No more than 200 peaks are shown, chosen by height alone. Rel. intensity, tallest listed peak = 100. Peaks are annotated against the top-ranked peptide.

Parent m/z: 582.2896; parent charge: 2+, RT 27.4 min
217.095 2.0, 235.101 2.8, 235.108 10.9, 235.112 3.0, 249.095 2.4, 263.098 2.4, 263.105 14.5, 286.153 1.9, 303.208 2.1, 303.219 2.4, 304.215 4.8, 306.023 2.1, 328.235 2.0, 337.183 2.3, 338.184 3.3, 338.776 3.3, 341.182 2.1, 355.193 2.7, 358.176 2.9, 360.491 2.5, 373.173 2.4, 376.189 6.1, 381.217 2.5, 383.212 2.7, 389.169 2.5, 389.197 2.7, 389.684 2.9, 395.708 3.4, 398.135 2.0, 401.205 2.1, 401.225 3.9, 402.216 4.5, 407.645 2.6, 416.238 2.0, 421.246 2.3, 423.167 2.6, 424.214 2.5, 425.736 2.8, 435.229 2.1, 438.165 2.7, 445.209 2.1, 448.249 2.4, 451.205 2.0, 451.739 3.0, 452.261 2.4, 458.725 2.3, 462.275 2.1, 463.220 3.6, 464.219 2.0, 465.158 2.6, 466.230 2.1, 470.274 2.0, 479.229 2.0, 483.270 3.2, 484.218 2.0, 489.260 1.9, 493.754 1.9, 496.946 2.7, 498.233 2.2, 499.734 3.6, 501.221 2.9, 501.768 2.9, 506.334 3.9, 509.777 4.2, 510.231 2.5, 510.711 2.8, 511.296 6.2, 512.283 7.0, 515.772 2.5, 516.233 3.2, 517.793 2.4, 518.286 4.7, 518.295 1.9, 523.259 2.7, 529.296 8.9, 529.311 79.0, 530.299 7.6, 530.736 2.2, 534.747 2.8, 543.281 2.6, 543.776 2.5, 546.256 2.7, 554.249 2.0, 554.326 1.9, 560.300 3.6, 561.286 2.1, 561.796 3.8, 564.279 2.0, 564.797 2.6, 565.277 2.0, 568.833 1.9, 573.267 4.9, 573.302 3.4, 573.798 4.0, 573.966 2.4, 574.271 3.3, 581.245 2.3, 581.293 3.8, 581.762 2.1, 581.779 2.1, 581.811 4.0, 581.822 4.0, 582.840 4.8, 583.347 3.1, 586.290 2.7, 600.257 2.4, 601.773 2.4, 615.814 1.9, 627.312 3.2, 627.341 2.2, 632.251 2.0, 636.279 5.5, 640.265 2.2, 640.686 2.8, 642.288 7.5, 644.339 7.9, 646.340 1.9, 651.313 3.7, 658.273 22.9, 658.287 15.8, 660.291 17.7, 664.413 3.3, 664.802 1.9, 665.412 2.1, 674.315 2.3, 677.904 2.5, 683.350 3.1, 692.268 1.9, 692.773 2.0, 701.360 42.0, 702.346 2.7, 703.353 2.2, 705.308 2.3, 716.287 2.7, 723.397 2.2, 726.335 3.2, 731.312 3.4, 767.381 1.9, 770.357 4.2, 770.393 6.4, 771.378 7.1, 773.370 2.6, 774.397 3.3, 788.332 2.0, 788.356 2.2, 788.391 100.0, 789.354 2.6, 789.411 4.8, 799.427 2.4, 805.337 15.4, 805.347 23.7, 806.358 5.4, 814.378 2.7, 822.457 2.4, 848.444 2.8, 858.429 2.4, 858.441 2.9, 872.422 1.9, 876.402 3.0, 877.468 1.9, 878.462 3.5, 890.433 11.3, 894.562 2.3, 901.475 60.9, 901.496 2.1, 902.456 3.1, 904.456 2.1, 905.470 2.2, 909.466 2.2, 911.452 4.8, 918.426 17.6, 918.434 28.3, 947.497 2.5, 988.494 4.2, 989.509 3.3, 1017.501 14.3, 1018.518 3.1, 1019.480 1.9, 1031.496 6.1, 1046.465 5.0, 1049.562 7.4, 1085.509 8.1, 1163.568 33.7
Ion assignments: 303.219: y2 +RK | 529.311: y4 +PE | 644.339: y5 +D | 701.360: y6 +G | 788.391: y7 +S | 901.475: y8 +L | 263.105: b2 +DF | 376.189: b3 +L | 463.220: b4 +S | 511.296: y4-H2O | 512.283: y4-NH3 | 627.312: y5-NH3 | 683.350: y6-H2O | 515.772: y9-H2O++ | 358.176: b3-H2O | 445.209: b4-H2O | 235.108: a2 | 435.229: a4 | 1163.568: p | 373.173: internal LSGD | 498.233: internal DPER | 464.219: b4 isotope
Sequence: DFLSGDPERK, 0.99
Mass error: +2.4 ppm; Backbone bonds with an ion: 6 of 9; Measured neutral mass: 1162.565 Da
Likely also present: EREQDFLVK, 2+, precursor 582.31. Ions: 286.153: b2 | 506.334: y4 | 805.347: b6 | 878.462: y7 | 918.434: b7 | 1017.501: b8

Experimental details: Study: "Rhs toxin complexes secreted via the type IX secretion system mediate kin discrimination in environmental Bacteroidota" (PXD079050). Sample species: Chryseobacterium nematophagum. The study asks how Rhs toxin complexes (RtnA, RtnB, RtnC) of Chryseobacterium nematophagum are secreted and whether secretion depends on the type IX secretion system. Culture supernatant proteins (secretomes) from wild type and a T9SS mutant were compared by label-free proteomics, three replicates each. Conditions of this sample: material: culture supernatant (secreted proteins); genotype: wild type; time: overnight culture; extract: TCA precipitation. Protein cleavage by trypsin. Acquisition instrument: timsTOF HT.